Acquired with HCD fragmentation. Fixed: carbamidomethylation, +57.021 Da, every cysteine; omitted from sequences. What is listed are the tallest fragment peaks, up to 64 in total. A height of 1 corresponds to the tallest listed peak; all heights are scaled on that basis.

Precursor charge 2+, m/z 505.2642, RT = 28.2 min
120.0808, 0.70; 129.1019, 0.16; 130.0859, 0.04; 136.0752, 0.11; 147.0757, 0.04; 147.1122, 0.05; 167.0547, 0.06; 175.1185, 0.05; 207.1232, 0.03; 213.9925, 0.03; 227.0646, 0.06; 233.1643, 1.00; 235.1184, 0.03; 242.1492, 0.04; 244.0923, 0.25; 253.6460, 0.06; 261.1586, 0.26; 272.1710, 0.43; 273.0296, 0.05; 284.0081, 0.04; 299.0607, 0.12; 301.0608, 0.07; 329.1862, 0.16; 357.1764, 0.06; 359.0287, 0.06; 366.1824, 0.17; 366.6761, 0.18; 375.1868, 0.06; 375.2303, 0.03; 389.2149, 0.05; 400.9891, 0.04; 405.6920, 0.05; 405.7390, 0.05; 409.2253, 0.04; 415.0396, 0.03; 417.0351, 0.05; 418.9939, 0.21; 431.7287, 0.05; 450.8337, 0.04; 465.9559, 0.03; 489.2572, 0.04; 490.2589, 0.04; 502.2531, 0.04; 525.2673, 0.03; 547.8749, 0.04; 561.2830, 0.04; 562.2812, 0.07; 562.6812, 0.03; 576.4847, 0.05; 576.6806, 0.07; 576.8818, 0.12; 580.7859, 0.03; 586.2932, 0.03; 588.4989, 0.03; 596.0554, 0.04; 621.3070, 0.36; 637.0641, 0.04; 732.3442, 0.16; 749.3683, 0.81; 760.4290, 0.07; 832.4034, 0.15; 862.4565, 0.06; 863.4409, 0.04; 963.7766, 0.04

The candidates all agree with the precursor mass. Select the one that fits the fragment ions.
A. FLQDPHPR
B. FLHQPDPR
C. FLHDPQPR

A = FLQDPHPR. Counting the matched b and y ions gives 11 for A, 7 for B and 7 for C.

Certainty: 0.99
Matched peaks: 175.1185 is y1; 272.1710 is y2; 409.2253 is y3; 253.6460 is y4^2; 621.3070 is y5; 749.3683 is y6; 375.1868 is y6^2; 862.4565 is y7; 431.7287 is y7^2; 261.1586 is b2; 389.2149 is b3; 489.2572 is y4-NH3; 732.3442 is y6-NH3; 366.1824 is y6-H2O^2; 366.6761 is y6-NH3^2; 233.1643 is a2; 207.1232 is internal PH-CO; 235.1184 is internal PH; 242.1492 is internal LQ; 244.0923 is internal QD; 357.1764 is internal LQD; 120.0808 is Imm-F